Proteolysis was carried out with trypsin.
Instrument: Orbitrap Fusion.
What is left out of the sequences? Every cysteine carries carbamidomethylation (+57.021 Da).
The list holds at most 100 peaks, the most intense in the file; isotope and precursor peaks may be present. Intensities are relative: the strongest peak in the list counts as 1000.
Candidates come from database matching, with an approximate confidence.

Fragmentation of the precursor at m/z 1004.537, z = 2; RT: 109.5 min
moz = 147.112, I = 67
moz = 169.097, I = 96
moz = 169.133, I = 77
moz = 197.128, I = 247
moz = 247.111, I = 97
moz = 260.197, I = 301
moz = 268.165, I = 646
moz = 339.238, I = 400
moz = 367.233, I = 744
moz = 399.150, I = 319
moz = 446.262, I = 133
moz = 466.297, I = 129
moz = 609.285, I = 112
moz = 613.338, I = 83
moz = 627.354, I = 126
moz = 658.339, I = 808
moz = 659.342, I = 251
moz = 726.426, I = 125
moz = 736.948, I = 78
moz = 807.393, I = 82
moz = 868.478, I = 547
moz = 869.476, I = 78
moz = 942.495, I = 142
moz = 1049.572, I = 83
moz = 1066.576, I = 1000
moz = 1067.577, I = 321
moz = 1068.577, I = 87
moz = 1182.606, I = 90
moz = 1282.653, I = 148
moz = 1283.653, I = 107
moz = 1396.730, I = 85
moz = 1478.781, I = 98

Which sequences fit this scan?
VPAVVM[Oxidation]LTDPTPLPDADLK
Confidence in the match: very strong
Other possibilities: nothing close

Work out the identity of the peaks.
y1 (147.112) | PA internal (169.097) | a2 (169.133) | b2 (197.128) | VM[Oxidation] internal (247.111) | y2 (260.197) | b3 (268.165) | a4 (339.238) | b4 (367.233) | PDAD internal (399.150) | y4 (446.262) | b5 (466.297) | PLPDAD internal (609.285) | b6 (613.338) | PAVVM[Oxidation]L internal (627.354) | y6 (658.339) | y6 13C (659.342) | b7 (726.426) | y8 (868.478) | y8 13C (869.476) | b9 (942.495) | y10 (1066.576) | y10 13C (1067.577) | y10 13C2 (1068.577) | y12 (1282.653) | y12 13C (1283.653) | y14-CH4SO (1478.781)